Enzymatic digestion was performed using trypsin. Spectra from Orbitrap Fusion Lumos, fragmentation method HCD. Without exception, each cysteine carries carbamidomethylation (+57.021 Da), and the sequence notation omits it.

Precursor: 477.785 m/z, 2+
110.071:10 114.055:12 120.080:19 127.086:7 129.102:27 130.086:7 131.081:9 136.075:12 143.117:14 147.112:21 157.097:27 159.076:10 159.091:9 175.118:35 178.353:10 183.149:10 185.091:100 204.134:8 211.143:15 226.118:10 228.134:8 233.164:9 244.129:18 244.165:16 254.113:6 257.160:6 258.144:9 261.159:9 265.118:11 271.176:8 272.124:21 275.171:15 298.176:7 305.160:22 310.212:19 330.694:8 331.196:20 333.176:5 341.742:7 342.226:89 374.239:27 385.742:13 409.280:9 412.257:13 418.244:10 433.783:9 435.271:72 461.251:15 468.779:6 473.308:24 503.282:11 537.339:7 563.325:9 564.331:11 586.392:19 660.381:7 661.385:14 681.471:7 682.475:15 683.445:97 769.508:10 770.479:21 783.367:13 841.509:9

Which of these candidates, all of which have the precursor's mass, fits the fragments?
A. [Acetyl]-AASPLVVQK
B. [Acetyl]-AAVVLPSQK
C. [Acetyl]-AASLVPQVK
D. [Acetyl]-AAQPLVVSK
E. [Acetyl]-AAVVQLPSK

Pick A, [Acetyl]-AASPLVVQK.

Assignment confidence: firm
Identified fragments:
ion	m/z
b1	114.055
y1-H2O	129.102
y1-NH3	130.086
int(AS-CO)	131.081
y1	147.112
a2	157.097
int(AS)	159.076
int(PL-CO)	183.149
b2	185.091
int(PL)	211.143
int(VQ)	228.134
a3	244.129
b3-H2O	254.113
y2-H2O	257.160
y2-NH3	258.144
b3	272.124
y2	275.171
int(SPL)	298.176
int(PLV)	310.212
y6(2+)	342.226
y3	374.239
y7(2+)	385.742
int(PLVV)	409.280
y8-H2O(2+)	412.257
precursor-H2O(2+)	468.779
y4	473.308
int(PLVVQ)	537.339
y5	586.392
y6	683.445
y7	770.479
y8	841.509